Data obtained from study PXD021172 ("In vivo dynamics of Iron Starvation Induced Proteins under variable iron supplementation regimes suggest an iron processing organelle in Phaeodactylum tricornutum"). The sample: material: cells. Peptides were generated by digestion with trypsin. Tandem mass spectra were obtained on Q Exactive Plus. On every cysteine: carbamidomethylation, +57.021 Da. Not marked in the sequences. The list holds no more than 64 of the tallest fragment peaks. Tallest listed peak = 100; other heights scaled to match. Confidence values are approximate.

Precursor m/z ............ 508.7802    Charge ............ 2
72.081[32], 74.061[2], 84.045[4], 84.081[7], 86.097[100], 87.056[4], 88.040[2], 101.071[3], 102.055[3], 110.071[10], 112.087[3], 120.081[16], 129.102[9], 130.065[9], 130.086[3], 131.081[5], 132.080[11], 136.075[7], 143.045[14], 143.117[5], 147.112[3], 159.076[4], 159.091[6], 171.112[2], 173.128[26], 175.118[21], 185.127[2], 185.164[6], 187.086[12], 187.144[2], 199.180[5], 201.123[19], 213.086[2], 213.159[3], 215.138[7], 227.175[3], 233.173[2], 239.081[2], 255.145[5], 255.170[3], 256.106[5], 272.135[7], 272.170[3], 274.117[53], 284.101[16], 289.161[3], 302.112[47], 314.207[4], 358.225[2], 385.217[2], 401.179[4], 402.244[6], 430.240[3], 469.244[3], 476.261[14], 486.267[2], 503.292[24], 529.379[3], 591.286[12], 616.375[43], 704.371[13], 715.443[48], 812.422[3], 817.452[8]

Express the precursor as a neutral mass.
1015.546 Da, from (m/z − 1.00728) × 2.

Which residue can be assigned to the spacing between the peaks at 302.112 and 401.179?
A residue mass of 99.068, that of valine (V), matches the observed gap of 99.067.

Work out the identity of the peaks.
ion	m/z
immonium L/I	86.097
a2	274.117
y6	715.443
b2	302.112
y5	616.375
immonium V	72.081
y4	503.292
y1	175.118
b2-H2O	284.101
internal IT	215.138
y2-NH3	272.135
internal VI-CO	185.164
immonium W	159.091
y3	402.244
internal VIT	314.207
immonium N	87.056
b3	401.179
immonium R-NH3	112.087
internal VI	213.159
y2	289.161
y4-NH3	486.267
a1	88.040
y3-NH3	385.217
internal IT-CO	187.144
y6++	358.225
immonium T	74.061

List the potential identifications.
DWVITLNR, 99%